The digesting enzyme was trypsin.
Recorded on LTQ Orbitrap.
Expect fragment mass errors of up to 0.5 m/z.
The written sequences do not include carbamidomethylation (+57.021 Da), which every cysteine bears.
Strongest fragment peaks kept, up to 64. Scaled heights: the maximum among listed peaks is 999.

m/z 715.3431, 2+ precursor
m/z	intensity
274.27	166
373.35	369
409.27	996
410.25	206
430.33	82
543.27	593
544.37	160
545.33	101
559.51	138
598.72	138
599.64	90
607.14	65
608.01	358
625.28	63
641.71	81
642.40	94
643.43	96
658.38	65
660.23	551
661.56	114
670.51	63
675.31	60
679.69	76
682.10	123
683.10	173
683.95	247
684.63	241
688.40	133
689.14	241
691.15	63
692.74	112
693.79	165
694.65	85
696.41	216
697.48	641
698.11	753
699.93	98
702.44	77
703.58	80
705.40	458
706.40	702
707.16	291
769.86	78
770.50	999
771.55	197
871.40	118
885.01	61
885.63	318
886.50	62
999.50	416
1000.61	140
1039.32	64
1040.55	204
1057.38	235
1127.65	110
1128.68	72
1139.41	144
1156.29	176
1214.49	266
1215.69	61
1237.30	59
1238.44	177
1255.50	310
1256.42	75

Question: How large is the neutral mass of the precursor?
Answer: 1428.672 Da, where the mass equals 2 times (m/z − 1.00728).

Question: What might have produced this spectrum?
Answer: (ac)-MESPNLGDNRVR
Confidence in the match: 0.98
Other candidates: -

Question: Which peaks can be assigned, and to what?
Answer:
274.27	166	y2
373.35	369	?
409.27	996	?
410.25	206	?
430.33	82	y3
543.27	593	?
544.37	160	?
545.33	101	?
559.51	138	?
598.72	138	?
599.64	90	?
607.14	65	?
608.01	358	?
625.28	63	?
641.71	81	?
642.40	94	?
643.43	96	?
658.38	65	?
660.23	551	?
661.56	114	?
670.51	63	?
675.31	60	?
679.69	76	?
682.10	123	?
683.10	173	?
683.95	247	?
684.63	241	?
688.40	133	?
689.14	241	?
691.15	63	?
692.74	112	?
693.79	165	?
694.65	85	?
696.41	216	b6-H2O
697.48	641	?
698.11	753	?
699.93	98	?
702.44	77	?
703.58	80	?
705.40	458	?
706.40	702	p-H2O++
707.16	291	?
769.86	78	?
770.50	999	?
771.55	197	?
871.40	118	?
885.01	61	?
885.63	318	?
886.50	62	?
999.50	416	?
1000.61	140	?
1039.32	64	?
1040.55	204	y9
1057.38	235	?
1127.65	110	y10
1128.68	72	y10 M+1
1139.41	144	b10-NH3
1156.29	176	b10
1214.49	266	?
1215.69	61	?
1237.30	59	?
1238.44	177	b11-NH3
1255.50	310	b11
1256.42	75	b11 M+1

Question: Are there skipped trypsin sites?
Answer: 1; cleavage was missed after R10.